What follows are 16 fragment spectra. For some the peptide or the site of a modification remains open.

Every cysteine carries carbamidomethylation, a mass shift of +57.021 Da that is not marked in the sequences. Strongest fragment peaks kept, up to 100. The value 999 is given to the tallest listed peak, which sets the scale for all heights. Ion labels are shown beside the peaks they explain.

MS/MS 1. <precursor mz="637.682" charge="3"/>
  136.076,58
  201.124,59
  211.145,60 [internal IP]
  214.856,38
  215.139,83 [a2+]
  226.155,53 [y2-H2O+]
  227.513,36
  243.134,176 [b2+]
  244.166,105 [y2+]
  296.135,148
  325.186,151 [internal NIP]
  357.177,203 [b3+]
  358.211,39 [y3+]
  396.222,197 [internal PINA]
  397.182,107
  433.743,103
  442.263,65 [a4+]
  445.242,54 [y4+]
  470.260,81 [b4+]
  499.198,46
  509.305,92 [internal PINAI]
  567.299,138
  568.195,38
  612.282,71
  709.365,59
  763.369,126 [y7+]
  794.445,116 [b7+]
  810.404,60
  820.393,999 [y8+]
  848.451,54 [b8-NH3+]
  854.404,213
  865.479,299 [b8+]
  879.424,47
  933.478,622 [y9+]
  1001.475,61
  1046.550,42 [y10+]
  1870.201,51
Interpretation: LENIPINAIIGGNFSNPK
Probability correct: 0.99
Close rivals: none found
Modifications: none
Neutral mass: 1910.024 Da
Order taken from the database: L1-E2, P5-N7, G12-F14, P17-K18

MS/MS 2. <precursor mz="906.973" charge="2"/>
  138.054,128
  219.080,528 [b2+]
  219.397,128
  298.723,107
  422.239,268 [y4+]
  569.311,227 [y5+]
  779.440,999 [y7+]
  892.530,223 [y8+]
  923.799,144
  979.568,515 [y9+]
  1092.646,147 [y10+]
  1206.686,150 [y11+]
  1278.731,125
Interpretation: AM[+15.9949]LGM[+15.9949]ANLSLPIFAGFK
Probability correct: 0.99
Close rivals: none found
Modifications: oxidation on M2 and oxidation on M5
Neutral mass: 1811.931 Da
Order taken from the database: A1-M2, L3-A6, P11-I12, A14-K17

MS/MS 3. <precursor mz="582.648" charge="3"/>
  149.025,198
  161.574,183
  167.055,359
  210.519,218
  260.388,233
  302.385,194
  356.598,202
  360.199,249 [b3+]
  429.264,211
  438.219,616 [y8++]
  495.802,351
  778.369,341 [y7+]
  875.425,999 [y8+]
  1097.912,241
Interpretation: M[+15.9949]LVWVILPPNFDASK
Probability correct: 0.60
Close rivals: none found
Neutral mass: 1744.922 Da

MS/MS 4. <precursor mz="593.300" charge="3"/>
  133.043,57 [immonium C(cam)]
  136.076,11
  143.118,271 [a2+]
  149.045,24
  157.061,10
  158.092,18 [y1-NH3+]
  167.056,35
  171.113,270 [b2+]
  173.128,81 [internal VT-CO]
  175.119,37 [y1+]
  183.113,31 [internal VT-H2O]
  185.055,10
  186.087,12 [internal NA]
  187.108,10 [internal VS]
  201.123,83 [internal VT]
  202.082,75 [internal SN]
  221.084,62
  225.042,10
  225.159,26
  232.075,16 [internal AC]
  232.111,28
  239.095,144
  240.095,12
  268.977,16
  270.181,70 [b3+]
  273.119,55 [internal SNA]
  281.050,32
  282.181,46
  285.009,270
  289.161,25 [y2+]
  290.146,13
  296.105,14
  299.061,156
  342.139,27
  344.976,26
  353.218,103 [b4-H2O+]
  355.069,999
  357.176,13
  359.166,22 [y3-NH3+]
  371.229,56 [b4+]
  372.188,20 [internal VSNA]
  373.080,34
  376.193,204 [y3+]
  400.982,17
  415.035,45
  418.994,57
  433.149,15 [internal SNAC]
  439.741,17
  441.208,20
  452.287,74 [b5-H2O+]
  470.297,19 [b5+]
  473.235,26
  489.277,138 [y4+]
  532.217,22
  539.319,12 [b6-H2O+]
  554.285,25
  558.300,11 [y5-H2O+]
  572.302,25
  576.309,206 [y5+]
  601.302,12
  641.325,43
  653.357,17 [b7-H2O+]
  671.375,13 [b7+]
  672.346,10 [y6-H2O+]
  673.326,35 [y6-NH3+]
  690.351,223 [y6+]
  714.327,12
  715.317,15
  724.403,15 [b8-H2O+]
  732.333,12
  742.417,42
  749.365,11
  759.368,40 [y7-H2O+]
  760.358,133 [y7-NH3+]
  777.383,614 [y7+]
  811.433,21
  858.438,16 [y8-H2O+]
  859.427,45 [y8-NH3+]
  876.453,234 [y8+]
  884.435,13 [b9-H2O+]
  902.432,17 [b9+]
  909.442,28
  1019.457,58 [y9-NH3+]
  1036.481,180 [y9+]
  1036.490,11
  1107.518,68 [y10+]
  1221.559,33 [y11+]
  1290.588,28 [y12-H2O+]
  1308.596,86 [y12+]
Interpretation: AVVTVSNACVSNSISNR
Probability correct: 0.99
Close rivals: none found
Modifications: only the fixed ones
Neutral mass: 1776.878 Da
Order taken from the database: A1-V2

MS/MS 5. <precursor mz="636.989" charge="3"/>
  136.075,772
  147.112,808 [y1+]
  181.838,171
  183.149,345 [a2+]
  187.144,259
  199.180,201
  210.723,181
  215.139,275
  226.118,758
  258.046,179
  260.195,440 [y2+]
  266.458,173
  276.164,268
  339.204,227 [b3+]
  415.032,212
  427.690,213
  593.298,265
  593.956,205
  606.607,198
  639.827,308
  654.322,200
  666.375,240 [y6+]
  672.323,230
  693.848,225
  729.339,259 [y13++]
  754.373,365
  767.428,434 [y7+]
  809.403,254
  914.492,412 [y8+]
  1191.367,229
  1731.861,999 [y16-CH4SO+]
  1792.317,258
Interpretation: LPQIDGSM[+15.9949]HFTASTFLK
Probability correct: 0.90
Close rivals: none found
Modifications: oxidation on M8
Neutral mass: 1907.945 Da
Order taken from the database: L1-Q3, D5-H9, A12-F15

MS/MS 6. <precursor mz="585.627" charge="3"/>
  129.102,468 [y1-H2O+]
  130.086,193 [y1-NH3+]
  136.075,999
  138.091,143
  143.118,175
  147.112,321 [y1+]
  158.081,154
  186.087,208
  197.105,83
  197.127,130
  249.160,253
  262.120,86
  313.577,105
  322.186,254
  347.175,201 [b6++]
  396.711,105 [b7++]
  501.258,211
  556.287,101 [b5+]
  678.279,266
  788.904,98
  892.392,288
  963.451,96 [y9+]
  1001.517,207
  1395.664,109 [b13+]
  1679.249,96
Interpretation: HTIFGHVVSGMDNVNK
Probability correct: 0.90
Close rivals: none found
Modifications: none
Neutral mass: 1753.859 Da
Order taken from the database: H1-G5, V8-N13, V14-N15

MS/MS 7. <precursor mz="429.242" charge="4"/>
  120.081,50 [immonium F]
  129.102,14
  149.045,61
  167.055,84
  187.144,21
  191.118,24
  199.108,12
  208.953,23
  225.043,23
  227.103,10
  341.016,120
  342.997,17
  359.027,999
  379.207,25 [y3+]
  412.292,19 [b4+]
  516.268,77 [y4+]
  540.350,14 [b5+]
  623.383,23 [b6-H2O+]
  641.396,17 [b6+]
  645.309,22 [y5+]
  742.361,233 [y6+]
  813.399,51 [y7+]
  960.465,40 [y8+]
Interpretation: KIAVQTIFAPEHGFR
Probability correct: 0.90
Close rivals: KVALQTIFAPEHGFR (prob. 0.05)
Modifications: none
Neutral mass: 1712.939 Da
Order taken from the database: K1-V4, G13-R15

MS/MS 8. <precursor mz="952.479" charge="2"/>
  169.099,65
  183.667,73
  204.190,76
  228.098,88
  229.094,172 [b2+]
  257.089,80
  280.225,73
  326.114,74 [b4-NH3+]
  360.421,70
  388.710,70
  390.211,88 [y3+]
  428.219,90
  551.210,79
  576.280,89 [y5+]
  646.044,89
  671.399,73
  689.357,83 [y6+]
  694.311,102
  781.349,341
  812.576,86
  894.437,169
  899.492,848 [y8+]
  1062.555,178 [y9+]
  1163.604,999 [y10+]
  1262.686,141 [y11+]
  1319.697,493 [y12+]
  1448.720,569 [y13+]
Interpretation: NNGGIEGVTYPILADTNR
Probability correct: 0.99
Close rivals: none found
Modifications: none
Neutral mass: 1902.943 Da
Order taken from the database: G3-I5, P11-I12, A14-D15, T16-R18

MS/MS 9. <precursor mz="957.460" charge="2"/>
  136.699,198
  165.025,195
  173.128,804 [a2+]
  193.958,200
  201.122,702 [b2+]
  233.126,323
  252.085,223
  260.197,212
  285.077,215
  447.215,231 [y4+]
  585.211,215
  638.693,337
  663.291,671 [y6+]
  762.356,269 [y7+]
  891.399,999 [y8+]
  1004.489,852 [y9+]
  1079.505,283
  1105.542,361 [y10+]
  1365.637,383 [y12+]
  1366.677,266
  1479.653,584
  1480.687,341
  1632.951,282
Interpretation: TVSFGGPYTIEVSEGNEK
Probability correct: 0.90
Close rivals: none found
Modifications: none
Neutral mass: 1912.905 Da
Order taken from the database: T1-V2, S3-G6, P7-Y8, S13-E14, G15-K18

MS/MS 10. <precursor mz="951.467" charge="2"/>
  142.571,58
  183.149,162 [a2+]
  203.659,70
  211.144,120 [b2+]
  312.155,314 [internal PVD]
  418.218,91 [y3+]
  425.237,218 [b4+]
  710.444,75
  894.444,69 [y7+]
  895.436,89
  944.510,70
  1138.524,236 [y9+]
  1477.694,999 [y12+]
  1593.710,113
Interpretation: LPVDPEIDETEVFWGR
Probability correct: 0.90
Close rivals: none found
Modifications: none
Neutral mass: 1900.919 Da
Order taken from the database: L1-P2, V3-D4, P5-I7, D8-E9, T10-F13, W14-R16

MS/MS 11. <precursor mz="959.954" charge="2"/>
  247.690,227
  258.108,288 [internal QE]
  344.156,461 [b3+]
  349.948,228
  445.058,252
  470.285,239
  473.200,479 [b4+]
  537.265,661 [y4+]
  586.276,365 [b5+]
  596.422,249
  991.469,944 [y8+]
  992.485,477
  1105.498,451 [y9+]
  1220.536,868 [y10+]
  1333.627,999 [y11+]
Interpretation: TNQELLDNPDIEDQFK
Probability correct: 0.90
Close rivals: none found
Modifications: none
Neutral mass: 1917.893 Da
Order taken from the database: T1-Q3, P9-E12, D13-K16

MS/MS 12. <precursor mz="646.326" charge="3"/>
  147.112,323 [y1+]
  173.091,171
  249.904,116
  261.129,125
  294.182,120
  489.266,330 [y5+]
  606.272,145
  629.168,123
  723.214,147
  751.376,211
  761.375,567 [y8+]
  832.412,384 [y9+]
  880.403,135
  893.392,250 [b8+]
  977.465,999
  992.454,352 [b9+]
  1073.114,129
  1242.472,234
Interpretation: ASSKQDFEVLAGTNPSASK
Probability correct: 0.90
Close rivals: none found
Modifications: none
Neutral mass: 1935.956 Da
Order taken from the database: A1-E8, G12-N14, P15-S18

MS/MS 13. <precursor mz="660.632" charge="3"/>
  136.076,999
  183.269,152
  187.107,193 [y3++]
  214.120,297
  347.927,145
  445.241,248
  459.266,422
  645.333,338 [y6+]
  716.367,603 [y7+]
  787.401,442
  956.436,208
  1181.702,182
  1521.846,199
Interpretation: VDEDFTQSNDIAASNPEK
Probability correct: 0.60
Close rivals: none found
Neutral mass: 1978.874 Da

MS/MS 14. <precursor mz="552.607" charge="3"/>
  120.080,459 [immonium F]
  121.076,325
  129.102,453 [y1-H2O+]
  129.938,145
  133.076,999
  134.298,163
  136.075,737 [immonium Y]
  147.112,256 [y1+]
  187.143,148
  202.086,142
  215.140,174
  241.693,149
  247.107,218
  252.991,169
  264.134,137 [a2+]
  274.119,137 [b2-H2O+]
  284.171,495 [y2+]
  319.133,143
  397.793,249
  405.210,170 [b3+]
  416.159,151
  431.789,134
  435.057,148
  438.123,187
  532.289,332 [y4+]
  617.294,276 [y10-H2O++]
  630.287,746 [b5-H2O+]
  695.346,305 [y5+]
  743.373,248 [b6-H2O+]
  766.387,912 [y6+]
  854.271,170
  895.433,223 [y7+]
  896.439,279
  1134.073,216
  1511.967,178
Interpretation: QYIENLEAYTFHK
Probability correct: 0.99
Close rivals: none found
Modifications: none
Neutral mass: 1654.799 Da
Order taken from the database: Q1-I3, E4-L6, T10-F11

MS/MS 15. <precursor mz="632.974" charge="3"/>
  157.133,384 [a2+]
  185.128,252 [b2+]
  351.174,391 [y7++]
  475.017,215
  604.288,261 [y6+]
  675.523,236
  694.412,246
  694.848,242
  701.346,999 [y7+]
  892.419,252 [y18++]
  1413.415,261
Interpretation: LADNGAHALGEFPGGDEVK
Probability correct: 0.60
Close rivals: none found
Neutral mass: 1895.900 Da

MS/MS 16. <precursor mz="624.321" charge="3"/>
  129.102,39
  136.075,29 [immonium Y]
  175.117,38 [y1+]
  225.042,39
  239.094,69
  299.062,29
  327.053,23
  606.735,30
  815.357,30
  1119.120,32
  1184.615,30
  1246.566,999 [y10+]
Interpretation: KILRNAGDEFYM[+15.9949]EIR
Probability correct: 0.60
Close rivals: none found
Neutral mass: 1869.941 Da

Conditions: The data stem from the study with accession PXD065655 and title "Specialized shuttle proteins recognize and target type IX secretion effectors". Sample origin: Flavobacterium johnsoniae. Proteolysis: trypsin. The peptides were measured on Q Exactive Plus. These are deconvoluted peaks, so an ion of higher charge, the precursor included, can appear at its 1+ m/z.